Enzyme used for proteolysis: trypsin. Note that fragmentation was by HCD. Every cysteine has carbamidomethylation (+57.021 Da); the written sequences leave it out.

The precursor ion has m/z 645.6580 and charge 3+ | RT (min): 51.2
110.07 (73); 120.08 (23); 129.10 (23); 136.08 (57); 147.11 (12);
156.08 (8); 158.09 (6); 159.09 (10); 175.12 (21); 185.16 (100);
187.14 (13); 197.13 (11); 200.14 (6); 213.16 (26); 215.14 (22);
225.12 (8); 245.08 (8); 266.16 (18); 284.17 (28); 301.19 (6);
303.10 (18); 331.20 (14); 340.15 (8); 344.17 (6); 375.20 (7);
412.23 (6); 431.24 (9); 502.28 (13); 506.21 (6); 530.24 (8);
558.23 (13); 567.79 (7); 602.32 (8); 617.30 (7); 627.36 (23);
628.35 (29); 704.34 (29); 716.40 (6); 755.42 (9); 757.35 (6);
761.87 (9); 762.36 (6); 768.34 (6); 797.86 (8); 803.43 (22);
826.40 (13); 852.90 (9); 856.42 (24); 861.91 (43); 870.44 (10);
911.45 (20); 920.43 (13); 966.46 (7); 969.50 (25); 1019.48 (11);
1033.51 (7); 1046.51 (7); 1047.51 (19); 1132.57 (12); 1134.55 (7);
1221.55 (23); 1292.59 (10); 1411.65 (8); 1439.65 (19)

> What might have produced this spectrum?
IVAEGRDDLYVSDAFHK
Match confidence: 0.99

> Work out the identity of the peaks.
110.07  Imm-H
120.08  Imm-F
129.10  y1-H2O
136.08  Imm-Y
147.11  y1
185.16  a2
213.16  b2
266.16  y2-H2O
284.17  y2
431.24  y3
502.28  y4
617.30  y5
704.34  y6
761.87  y13++
826.40  b15++
852.90  y15-H2O++
856.42  b8
861.91  y15++
911.45  y16++
966.46  y8
969.50  b9
1132.57  b10
1292.59  y11-NH3

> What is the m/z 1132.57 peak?
Ion b10 is the peak at m/z 1132.57: the first 10 residues (IVAEGRDDLY), charge 1+.